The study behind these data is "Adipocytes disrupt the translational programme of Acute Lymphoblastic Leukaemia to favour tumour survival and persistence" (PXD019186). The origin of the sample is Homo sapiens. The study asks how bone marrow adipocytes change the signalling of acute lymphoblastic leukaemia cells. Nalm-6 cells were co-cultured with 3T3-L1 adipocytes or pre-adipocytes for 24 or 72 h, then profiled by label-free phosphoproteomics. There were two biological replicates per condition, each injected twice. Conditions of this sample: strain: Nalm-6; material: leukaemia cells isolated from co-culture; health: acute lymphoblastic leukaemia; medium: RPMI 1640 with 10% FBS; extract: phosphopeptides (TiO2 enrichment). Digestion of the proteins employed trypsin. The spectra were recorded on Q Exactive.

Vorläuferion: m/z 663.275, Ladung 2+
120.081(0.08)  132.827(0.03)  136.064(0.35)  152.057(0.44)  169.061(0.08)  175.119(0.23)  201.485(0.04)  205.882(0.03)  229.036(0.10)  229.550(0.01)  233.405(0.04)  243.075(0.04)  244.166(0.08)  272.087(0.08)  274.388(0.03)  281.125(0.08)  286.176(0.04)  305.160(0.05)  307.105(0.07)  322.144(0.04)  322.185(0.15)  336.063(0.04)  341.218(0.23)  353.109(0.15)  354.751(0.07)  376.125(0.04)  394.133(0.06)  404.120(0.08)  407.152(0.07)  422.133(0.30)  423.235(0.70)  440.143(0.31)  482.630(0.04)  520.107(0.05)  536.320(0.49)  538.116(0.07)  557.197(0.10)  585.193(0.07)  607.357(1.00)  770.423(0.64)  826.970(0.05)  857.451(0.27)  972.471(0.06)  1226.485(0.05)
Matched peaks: 175.119 [y1 +R]; 322.185 [y2 +F]; 423.235 [y3 +T]; 536.320 [y4 +I]; 607.357 [y5 +A]; 770.423 [y6 +Y]; 857.451 [y7 +S]; 972.471 [y8 +D]; 305.160 [y2-NH3]; 169.061 [b2-H2O]; 336.063 [b3-H2O]; 538.116 [b5-H2O]; 286.176 [internal-AIT]; 120.081 [imm(F)]
Candidates:
1. EGS[+79.9663]DSYAITFR (confidence 0.99)
Formula: C54H81N14O23P
Monoisotopic mass: 1324.5337 Da
Protein: 1-phosphatidylinositol 4,5-bisphosphate phosphodiesterase gamma-2 (PLCG2, P16885)
Species: Homo sapiens